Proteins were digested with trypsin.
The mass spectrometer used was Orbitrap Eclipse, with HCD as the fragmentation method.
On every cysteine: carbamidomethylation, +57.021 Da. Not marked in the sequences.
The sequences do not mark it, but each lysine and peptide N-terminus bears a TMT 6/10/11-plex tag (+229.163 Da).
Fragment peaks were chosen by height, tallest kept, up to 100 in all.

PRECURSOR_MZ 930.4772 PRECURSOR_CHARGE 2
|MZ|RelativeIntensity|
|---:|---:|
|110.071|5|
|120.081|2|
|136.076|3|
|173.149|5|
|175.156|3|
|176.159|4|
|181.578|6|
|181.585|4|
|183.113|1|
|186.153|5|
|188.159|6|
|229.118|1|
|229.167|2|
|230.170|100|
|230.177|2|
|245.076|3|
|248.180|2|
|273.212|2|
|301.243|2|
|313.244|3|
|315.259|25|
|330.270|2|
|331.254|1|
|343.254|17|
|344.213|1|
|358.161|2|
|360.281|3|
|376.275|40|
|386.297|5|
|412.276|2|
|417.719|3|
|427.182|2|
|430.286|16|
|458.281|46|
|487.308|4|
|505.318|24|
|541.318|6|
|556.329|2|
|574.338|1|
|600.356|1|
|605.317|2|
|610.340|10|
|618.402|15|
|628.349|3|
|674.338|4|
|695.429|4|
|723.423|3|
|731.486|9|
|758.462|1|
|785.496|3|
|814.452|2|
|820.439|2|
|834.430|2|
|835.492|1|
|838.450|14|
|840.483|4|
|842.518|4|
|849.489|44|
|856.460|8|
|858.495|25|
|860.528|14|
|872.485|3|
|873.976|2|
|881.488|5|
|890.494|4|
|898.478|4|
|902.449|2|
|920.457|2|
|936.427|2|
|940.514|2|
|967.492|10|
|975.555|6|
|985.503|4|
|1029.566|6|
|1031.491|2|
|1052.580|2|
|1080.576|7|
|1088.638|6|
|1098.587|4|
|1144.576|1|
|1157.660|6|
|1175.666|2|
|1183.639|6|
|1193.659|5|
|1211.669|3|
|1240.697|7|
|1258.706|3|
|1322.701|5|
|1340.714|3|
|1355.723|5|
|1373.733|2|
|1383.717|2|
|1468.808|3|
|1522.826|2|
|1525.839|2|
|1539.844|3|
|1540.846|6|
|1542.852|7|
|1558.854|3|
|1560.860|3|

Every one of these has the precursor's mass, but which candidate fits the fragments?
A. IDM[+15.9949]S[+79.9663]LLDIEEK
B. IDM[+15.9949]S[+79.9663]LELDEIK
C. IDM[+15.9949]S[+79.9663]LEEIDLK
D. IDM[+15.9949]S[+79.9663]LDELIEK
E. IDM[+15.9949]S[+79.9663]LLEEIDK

Answer: D (IDM[+15.9949]S[+79.9663]LDELIEK). The number of matched b and y ions is 7 for A, 7 for B, 6 for C, 10 for D and 6 for E.

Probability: 0.99
Identified fragments:
* 230.170 = tag ion
* 315.259 = a1+
* 343.254 = b1+
* 358.161 = internal LDE
* 376.275 = y1+
* 430.286 = a2+
* 458.281 = b2+
* 487.308 = y2-H2O+
* 505.318 = y2+
* 541.318 = b3-CH4SO+
* 605.317 = b3+
* 618.402 = y3+
* 674.338 = b4-H3PO4+
* 731.486 = y4+
* 842.518 = y5-H2O+
* 860.528 = y5+
* 881.488 = precursor-H3PO4++
* 898.478 = precursor-CH4SO++
* 902.449 = b6-H3PO4+
* 936.427 = b6-CH4SO+
* 975.555 = y6+
* 1031.491 = b7-H3PO4+
* 1088.638 = y7+
* 1144.576 = b8-H3PO4+
* 1157.660 = y8-H3PO4+